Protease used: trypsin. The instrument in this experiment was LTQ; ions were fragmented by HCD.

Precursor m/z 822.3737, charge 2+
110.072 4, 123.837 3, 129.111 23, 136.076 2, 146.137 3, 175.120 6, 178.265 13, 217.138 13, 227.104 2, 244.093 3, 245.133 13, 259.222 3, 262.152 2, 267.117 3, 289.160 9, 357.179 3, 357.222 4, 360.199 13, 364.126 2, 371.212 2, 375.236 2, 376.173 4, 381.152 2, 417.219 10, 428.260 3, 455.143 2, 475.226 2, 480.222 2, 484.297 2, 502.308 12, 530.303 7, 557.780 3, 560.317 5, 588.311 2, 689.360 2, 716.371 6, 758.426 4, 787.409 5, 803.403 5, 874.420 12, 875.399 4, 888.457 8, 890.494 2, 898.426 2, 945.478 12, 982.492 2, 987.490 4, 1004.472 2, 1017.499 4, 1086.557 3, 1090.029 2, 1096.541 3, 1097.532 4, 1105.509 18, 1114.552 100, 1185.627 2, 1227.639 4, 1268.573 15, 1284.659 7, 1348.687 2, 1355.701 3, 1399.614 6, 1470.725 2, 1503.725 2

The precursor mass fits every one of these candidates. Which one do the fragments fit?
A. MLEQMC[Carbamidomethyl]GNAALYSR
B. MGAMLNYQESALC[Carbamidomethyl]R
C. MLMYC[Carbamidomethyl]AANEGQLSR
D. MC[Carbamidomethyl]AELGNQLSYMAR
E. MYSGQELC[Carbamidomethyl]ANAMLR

(C)

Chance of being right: 99%
Assignments:
ion	m/z
y10	1105.509
y11	1268.573
b2	245.133
a2	217.138
y9	945.478
y12	1399.614
y1	175.120
y7	803.403
y5	560.317
b3	376.173
y3-H2O	357.222
y6	689.360
y2	262.152
immonium Y	136.076
y3	375.236
internal-MYC[Carbamidomethyl]	455.143